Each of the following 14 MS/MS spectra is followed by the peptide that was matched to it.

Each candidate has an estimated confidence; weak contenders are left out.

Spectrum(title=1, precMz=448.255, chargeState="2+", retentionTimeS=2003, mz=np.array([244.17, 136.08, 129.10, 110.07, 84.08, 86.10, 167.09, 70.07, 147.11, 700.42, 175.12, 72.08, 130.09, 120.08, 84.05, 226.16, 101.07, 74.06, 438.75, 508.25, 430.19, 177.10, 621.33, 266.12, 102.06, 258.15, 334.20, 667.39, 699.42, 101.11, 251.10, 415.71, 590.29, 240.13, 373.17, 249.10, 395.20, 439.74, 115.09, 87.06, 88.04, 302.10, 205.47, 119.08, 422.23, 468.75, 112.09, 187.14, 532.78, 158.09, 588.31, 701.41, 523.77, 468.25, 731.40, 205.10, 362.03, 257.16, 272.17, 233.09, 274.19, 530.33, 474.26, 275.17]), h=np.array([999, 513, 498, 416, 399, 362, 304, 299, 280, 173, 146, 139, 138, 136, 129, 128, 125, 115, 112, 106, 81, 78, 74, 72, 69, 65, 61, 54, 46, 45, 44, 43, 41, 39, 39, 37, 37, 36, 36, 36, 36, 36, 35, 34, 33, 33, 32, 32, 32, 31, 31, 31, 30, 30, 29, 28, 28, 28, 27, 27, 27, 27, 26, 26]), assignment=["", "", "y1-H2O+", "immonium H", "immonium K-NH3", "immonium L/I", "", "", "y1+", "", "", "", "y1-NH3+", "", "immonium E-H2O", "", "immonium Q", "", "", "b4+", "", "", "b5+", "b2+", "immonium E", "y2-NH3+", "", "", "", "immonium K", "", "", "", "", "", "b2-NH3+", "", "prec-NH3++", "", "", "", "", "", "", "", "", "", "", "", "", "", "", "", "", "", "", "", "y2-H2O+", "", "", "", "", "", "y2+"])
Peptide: HQELLQK
Confidence: highly likely, 95%
PTMs: none; Calculated mass: 894.4923 Da; Backbone bonds with an ion: 4 of 6; Protein: Inner centromere protein (INCENP, Q9NQS7); Residues: 660-666; Order not fixed by the main ion series: H1-Q2, E3-L4

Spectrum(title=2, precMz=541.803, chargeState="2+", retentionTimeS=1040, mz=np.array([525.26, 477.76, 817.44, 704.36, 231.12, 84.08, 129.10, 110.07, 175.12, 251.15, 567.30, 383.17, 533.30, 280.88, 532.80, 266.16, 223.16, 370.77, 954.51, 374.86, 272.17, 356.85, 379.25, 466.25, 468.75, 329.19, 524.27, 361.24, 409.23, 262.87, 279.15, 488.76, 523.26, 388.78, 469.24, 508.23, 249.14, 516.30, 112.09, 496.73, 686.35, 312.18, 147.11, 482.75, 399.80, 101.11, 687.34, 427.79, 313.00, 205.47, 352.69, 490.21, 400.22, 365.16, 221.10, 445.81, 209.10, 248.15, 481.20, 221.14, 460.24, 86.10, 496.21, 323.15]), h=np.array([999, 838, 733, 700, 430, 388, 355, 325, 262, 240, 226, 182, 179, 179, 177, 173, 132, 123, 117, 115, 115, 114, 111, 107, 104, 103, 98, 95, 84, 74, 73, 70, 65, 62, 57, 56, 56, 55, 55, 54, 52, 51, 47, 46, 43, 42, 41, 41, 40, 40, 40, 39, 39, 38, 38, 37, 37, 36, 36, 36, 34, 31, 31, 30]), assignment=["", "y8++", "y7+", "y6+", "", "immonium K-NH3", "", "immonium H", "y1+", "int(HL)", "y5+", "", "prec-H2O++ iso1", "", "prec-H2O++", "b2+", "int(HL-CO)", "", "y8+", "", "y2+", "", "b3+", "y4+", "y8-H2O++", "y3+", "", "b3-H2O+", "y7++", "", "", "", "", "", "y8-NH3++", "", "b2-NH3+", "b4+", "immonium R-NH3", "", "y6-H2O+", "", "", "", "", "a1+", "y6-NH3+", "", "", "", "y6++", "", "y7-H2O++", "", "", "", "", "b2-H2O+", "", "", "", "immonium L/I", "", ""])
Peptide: KHLHTHGPR
Confidence: almost certain, 99%
PTMs: none; Calculated mass: 1081.5893 Da; Backbone bonds with an ion: 8 of 8; Protein: Transcriptional repressor protein YY1 (YY1, P25490); Residues: 315-323; Order not fixed by the main ion series: none

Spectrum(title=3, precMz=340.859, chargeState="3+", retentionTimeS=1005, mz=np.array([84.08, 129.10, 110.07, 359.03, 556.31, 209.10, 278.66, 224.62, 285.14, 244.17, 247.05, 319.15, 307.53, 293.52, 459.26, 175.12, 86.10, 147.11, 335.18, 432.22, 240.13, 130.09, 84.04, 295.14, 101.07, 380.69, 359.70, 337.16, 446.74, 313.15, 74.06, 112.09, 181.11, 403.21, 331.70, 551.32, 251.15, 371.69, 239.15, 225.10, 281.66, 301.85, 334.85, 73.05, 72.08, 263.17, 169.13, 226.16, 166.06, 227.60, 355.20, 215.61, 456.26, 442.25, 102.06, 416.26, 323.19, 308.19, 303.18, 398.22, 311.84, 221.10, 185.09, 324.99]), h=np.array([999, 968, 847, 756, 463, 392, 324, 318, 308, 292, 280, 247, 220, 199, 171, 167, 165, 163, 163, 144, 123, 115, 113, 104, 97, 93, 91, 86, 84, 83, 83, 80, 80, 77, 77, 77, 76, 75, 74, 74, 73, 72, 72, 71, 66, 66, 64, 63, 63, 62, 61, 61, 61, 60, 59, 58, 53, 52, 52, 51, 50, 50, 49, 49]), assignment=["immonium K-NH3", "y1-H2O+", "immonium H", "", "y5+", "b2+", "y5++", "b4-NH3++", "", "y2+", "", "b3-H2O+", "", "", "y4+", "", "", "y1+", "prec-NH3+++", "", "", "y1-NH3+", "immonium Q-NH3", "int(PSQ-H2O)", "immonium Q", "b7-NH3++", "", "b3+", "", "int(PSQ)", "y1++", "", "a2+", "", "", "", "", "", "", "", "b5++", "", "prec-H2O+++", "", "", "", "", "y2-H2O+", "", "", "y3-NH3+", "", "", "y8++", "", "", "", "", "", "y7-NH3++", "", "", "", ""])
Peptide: HAQKPSQPK
Confidence: almost certain, 99%
PTMs: none; Calculated mass: 1019.5512 Da; Backbone bonds with an ion: 7 of 8; Protein: Probable RNA-binding protein 19 (RBM19, Q9Y4C8); Residues: 92-100; Order not fixed by the main ion series: S6-Q7

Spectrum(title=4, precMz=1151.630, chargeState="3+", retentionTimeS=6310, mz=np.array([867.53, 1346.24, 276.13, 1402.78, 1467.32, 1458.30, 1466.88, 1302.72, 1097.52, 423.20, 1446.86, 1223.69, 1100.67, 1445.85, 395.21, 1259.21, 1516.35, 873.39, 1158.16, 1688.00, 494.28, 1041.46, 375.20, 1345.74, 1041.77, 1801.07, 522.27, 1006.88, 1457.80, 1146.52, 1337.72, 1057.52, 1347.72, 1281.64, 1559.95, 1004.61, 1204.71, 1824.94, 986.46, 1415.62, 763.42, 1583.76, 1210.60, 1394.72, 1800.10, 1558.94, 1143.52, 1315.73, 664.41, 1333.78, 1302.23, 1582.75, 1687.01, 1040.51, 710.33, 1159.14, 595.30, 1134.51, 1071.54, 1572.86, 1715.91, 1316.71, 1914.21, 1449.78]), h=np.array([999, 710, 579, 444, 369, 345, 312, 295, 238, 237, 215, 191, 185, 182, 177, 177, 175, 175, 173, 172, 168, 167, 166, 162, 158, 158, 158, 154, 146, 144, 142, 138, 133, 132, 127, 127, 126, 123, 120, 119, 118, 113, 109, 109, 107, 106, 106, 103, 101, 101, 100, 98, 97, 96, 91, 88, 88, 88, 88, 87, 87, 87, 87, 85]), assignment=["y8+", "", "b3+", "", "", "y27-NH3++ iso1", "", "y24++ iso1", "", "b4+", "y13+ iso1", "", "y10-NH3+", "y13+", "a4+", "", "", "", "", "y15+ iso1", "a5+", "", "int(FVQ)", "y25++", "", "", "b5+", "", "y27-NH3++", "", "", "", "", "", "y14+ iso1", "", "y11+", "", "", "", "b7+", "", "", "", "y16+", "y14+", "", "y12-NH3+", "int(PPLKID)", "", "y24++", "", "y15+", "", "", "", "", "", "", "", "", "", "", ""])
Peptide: GFAFVQLSSAMDASQLLQILQSLHPPLKIDGK
Confidence: highly likely, 90%
PTMs: none; Calculated mass: 3451.8537 Da; Backbone bonds with an ion: 11 of 31; Protein: RNA-binding protein 5 (RBM5, P52756); Residues: 275-306; Order not fixed by the main ion series: G1-A3, Q6-L7, S9-L16, L20-Q21, S22-H24, P25-K32

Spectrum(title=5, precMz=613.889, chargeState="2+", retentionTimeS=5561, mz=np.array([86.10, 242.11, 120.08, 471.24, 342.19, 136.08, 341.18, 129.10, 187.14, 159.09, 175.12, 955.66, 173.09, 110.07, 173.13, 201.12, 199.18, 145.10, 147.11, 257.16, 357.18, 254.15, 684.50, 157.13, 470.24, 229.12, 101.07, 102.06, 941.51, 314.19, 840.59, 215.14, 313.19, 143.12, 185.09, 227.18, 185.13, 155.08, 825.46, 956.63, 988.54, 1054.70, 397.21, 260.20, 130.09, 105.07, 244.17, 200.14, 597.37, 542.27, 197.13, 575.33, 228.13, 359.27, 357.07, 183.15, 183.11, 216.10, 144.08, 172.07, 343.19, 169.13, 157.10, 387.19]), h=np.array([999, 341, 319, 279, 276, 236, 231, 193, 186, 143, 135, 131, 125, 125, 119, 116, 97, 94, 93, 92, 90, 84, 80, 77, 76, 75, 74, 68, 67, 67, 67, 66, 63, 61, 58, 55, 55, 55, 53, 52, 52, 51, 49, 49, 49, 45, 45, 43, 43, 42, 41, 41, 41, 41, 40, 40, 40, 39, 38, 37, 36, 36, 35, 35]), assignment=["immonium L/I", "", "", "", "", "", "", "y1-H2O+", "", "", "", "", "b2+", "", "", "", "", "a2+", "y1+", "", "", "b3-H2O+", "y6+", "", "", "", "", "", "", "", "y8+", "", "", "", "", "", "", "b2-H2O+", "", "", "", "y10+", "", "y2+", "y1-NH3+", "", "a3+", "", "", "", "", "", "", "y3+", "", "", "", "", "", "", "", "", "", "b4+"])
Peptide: ATVDGVLLVVLK
Confidence: almost certain, 99%
PTMs: none; Calculated mass: 1225.7646 Da; Backbone bonds with an ion: 6 of 11; Protein: Histone-lysine N-methyltransferase SETD1B (SETD1B, Q9UPS6); Residues: 859-870; Order not fixed by the main ion series: A1-T2, V3-D4, G5-V6, L7-V9

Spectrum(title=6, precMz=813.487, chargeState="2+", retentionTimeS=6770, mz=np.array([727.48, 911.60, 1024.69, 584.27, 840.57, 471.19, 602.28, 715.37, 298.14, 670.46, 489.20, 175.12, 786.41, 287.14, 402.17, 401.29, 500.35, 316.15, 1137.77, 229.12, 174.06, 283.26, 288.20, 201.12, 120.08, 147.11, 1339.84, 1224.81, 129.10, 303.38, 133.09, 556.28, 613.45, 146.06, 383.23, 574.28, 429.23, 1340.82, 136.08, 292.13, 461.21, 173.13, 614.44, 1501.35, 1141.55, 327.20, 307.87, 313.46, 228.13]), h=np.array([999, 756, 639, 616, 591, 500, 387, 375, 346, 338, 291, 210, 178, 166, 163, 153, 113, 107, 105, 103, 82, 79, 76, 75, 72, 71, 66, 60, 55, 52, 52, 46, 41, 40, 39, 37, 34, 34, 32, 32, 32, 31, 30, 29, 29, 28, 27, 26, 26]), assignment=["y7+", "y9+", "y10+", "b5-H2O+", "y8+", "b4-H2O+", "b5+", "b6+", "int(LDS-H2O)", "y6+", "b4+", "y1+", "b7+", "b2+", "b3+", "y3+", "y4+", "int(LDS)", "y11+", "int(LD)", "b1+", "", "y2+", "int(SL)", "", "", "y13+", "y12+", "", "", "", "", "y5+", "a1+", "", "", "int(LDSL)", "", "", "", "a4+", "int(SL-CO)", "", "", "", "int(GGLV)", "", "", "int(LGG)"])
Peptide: [Acetyl]-MLDSLLALGGLVLLR
Confidence: almost certain, 99%
PTMs: acetylation on the N-terminus; Calculated mass: 1624.9586 Da; Backbone bonds with an ion: 14 of 14; Protein: Elongator complex protein 5 (ELP5, Q8TE02); Residues: 1-15; Order not fixed by the main ion series: none

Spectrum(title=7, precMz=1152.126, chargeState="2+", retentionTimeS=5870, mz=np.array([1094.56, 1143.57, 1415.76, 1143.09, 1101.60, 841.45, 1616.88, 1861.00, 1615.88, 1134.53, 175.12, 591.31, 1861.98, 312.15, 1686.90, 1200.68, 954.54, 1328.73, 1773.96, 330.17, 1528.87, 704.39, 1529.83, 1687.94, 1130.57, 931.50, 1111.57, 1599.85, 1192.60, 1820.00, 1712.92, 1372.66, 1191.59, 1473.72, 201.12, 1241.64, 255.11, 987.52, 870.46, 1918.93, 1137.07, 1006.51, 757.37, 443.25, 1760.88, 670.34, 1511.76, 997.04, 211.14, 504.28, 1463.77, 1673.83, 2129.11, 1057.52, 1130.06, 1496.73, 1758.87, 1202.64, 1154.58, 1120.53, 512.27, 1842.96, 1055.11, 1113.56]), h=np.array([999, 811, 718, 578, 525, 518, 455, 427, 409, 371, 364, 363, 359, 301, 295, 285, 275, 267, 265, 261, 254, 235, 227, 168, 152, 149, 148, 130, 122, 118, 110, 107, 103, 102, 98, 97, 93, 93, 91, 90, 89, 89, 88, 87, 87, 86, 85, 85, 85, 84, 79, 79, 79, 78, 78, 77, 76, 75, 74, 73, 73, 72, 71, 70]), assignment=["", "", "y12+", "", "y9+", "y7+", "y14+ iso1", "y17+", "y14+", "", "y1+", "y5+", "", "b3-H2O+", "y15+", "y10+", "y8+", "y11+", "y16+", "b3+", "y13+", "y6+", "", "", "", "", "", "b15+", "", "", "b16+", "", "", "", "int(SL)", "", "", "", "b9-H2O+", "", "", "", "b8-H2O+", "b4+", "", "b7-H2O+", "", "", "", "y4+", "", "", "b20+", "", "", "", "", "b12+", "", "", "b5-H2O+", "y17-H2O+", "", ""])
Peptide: ESLLSSASLSQVFLHLSTLDR
Confidence: almost certain, 99%
PTMs: none; Calculated mass: 2302.2169 Da; Backbone bonds with an ion: 16 of 20; Protein: Bromodomain adjacent to zinc finger domain protein 1A (BAZ1A, Q9NRL2); Residues: 1118-1138; Order not fixed by the main ion series: E1-L3, T18-D20

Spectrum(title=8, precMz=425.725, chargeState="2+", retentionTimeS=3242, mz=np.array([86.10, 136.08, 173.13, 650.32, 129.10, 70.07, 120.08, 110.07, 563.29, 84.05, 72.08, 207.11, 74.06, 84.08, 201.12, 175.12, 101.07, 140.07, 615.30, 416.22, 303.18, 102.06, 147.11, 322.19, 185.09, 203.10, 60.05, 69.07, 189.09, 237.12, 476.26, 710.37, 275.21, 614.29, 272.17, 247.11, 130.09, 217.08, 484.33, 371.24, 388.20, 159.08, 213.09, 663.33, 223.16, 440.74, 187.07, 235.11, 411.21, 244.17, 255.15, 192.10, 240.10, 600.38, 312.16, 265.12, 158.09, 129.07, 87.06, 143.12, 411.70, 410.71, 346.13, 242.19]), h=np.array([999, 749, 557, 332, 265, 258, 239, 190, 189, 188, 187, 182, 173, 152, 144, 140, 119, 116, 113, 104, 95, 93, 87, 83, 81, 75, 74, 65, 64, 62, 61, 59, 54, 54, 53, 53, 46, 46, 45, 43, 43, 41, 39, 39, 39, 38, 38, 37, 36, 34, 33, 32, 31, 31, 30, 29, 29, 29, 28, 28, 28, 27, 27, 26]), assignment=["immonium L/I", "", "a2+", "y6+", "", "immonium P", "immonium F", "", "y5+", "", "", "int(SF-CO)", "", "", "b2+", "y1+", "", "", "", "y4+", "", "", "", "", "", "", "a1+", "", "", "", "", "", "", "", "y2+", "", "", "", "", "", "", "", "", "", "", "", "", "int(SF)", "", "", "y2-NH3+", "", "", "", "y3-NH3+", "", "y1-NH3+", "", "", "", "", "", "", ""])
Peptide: SLSFSGPR
Confidence: almost certain, 99%
PTMs: none; Calculated mass: 849.4345 Da; Backbone bonds with an ion: 5 of 7; Protein: NHS-like protein 1 (NHSL1, Q5SYE7); Residues: 1493-1500; Order not fixed by the main ion series: S1-L2, S5-G6

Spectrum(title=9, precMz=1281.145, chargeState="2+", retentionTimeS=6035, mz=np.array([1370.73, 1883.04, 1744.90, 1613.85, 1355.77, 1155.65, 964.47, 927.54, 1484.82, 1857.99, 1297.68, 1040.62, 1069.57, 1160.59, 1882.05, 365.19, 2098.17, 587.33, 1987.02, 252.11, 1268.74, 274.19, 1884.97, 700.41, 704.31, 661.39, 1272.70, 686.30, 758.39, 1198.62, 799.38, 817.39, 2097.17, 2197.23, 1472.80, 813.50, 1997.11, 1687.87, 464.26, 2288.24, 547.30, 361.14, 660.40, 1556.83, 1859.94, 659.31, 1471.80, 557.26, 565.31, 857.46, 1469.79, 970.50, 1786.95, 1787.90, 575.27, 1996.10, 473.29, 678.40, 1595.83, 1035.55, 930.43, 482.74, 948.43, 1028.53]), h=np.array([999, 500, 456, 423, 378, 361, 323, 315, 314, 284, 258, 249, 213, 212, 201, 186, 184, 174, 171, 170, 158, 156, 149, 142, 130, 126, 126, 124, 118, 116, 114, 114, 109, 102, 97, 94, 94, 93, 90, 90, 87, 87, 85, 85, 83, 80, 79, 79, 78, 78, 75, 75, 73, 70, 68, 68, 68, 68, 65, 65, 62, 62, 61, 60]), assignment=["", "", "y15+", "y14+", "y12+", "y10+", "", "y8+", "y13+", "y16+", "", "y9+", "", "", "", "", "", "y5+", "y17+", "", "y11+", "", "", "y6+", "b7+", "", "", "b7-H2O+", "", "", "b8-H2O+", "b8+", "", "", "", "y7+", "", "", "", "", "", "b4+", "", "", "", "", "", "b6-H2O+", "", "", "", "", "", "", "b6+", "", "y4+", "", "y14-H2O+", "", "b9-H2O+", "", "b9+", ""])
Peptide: TSGDTLELMEESLDINLLNNAIR
Confidence: almost certain, 99%
PTMs: none; Calculated mass: 2560.2690 Da; Backbone bonds with an ion: 15 of 22; Protein: Nuclear pore complex protein Nup160 (NUP160, Q12769); Residues: 107-129; Order not fixed by the main ion series: T1-D4, T5-L6, N20-R23

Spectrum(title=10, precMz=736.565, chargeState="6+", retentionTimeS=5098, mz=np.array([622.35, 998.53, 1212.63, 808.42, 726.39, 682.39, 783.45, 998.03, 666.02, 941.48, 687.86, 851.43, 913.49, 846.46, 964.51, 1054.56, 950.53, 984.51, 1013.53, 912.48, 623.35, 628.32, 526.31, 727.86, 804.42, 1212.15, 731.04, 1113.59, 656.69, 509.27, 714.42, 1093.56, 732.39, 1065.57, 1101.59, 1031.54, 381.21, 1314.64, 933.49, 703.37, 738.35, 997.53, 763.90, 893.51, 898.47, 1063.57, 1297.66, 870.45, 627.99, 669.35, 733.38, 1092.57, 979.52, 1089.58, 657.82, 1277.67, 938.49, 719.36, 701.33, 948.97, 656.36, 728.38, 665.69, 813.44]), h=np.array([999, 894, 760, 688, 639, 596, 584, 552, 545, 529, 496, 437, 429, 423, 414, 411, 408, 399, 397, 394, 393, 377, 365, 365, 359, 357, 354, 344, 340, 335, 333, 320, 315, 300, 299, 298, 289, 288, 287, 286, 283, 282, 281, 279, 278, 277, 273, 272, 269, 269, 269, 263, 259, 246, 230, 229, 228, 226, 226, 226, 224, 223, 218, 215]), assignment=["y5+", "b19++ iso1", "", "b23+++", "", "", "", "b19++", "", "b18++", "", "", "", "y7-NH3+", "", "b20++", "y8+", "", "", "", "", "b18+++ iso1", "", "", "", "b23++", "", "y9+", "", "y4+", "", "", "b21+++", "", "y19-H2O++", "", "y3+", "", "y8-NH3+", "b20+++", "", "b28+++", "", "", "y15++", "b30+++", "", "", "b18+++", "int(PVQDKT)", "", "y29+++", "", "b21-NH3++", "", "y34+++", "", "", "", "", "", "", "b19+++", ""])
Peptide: LSNLVGKPSENHPLHNSGLLSLDPVQDKTPLYSQLLQAYK
Confidence: highly likely, 90%
PTMs: none; Calculated mass: 4413.3332 Da; Backbone bonds with an ion: 15 of 39; Protein: Mediator of RNA polymerase II transcription subunit 27 (MED27, Q6P2C8); Residues: 73-112; Order not fixed by the main ion series: L1-G6, K7-N11, H12-G18, L22-D23, P24-V25, Q26-K28, T29-P30, S33-L35, A38-K40

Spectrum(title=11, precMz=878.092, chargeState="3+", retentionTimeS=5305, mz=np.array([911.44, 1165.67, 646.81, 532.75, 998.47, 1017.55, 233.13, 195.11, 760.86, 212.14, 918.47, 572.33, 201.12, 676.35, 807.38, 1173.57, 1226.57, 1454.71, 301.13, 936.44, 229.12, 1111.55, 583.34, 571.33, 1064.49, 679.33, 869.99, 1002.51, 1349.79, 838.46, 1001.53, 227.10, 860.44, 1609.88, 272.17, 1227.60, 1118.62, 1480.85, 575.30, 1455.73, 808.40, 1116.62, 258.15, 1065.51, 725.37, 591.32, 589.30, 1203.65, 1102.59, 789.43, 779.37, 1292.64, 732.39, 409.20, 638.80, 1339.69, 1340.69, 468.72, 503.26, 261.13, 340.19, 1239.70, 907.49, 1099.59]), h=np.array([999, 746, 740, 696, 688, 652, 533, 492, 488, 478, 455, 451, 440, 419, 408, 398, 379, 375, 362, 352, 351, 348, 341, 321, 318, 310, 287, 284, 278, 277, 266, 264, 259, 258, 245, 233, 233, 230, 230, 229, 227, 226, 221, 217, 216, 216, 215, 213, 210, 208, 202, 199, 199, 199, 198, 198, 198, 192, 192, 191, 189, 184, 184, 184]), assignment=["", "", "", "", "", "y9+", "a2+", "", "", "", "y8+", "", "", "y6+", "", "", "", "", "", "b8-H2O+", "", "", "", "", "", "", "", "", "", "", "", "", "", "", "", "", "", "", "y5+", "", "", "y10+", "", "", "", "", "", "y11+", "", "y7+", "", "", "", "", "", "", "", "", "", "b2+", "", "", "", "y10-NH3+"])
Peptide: M[Oxidation]IPASQYFSTGETSVVELTAEEVK
Confidence: highly likely, 90%
PTMs: oxidation on M1; Calculated mass: 2631.2626 Da; Backbone bonds with an ion: 8 of 23; Protein: Mitochondrial 10-formyltetrahydrofolate dehydrogenase (ALDH1L2, Q3SY69); Residues: 320-343; Order not fixed by the main ion series: M1-I2, P3-T13, A20-K24
Further peaks fit a co-eluting peptide: YHQHLQEQLDLDLSPLEYMMK [z=3] - b2+ = 301.13 | b5+ = 679.33 | y7+ = 911.44 | y8+ = 998.47 | b8+ = 1064.49 | y9+ = 1111.55 | y10+ = 1226.57

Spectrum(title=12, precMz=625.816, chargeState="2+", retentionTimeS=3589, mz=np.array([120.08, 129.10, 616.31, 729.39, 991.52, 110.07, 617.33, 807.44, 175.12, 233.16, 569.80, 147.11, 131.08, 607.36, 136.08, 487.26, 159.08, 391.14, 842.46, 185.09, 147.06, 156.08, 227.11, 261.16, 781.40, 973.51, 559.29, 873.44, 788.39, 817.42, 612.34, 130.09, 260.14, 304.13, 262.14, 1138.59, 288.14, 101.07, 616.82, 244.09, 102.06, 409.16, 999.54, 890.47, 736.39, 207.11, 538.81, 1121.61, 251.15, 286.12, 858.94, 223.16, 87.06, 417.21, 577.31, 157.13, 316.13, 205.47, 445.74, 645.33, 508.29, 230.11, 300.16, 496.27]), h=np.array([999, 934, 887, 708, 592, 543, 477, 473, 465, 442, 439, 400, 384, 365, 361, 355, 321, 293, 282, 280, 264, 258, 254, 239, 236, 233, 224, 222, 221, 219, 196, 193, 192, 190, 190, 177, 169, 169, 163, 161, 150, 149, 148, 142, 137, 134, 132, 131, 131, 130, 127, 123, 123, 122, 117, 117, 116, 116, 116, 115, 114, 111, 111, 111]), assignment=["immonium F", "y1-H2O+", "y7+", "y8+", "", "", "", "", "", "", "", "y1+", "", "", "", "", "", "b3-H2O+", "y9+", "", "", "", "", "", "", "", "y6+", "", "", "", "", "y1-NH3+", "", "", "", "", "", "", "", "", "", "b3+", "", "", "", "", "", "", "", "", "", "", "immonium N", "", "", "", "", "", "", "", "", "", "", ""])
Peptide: FTC[Carbamidomethyl]IIGPNGSGK
Confidence: highly likely, 90%
PTMs: carbamidomethylation on C3; Calculated mass: 1249.6125 Da; Backbone bonds with an ion: 5 of 11; Protein: Structural maintenance of chromosomes protein 1B (SMC1B, Q8NDV3); Residues: 27-38; Order not fixed by the main ion series: F1-C3, P7-G11

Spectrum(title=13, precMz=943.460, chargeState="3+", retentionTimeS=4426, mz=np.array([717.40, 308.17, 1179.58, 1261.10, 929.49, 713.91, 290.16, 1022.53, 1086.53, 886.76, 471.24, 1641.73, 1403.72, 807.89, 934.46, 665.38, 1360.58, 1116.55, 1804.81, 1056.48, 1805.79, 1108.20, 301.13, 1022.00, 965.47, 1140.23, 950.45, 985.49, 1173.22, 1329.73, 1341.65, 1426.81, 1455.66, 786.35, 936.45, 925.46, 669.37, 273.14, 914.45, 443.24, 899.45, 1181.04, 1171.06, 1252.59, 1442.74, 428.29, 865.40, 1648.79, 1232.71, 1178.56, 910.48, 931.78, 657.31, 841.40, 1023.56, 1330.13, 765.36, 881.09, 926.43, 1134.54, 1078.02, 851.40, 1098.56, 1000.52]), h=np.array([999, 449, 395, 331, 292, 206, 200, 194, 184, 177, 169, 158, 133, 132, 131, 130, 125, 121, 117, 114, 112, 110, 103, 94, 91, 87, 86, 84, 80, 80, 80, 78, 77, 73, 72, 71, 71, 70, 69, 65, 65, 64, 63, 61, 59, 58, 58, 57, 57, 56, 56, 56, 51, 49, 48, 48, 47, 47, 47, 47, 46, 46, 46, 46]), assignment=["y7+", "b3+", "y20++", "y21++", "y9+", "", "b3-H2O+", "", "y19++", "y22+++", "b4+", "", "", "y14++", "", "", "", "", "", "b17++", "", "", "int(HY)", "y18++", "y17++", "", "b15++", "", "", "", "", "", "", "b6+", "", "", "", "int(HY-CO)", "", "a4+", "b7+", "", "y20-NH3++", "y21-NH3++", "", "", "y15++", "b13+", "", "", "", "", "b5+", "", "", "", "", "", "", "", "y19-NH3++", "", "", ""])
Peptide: GIHYWELTVDRYDNHPDPAFGVAR
Confidence: highly likely, 90%
PTMs: none; Calculated mass: 2827.3467 Da; Backbone bonds with an ion: 11 of 23; Protein: E3 ubiquitin-protein ligase TRIM9 (TRIM9, Q9C026); Residues: 577-600; Order not fixed by the main ion series: G1-I2, T8-V9, R11-D13, N14-H15, P16-D17, P18-R24

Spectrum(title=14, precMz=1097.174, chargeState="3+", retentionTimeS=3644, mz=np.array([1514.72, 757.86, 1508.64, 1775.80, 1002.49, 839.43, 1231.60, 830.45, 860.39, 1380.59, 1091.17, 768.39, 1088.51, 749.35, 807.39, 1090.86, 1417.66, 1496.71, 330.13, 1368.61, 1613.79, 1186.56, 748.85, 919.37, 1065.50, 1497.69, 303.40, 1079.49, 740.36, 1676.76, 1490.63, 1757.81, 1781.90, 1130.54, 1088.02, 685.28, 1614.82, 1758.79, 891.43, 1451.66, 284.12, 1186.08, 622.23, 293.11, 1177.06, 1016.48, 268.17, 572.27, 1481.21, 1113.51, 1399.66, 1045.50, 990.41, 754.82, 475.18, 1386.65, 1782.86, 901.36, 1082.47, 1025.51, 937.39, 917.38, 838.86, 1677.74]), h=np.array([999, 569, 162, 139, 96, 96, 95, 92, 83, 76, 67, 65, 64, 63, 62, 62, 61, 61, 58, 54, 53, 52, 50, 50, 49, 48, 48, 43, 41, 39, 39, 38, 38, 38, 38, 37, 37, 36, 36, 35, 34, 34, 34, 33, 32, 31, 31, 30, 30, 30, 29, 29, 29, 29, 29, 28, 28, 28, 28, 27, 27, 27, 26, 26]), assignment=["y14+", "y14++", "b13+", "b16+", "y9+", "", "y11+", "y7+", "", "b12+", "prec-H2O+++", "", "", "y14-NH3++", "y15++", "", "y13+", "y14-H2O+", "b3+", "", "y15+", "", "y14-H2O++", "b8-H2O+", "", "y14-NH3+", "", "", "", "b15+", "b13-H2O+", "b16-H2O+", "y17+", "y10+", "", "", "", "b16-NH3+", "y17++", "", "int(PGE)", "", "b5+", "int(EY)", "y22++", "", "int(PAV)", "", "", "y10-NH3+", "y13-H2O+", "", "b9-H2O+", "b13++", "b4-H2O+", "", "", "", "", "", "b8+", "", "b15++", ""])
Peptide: EAEYEESVAKEDQPAVPGETQGDSYFTGKK
Confidence: highly likely, 90%
PTMs: none; Calculated mass: 3288.4946 Da; Backbone bonds with an ion: 12 of 29; Protein: WD repeat-containing protein 3 (WDR3, Q9UNX4); Residues: 720-749; Order not fixed by the main ion series: E1-E3, Y4-E5, E6-V8, A9-D12, P14-A15, G18-E19, G22-D23, S24-K30

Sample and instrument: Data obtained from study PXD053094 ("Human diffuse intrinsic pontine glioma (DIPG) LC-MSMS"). Organism of origin: Homo sapiens. Sample conditions: material: anti-Flag immunoprecipitate from whole-cell lysate; extract: Flag affinity pull-down, SDS-PAGE gel bands. Digestion protease: trypsin. Peptides were fragmented with HCD and the spectra were recorded on Q Exactive HF.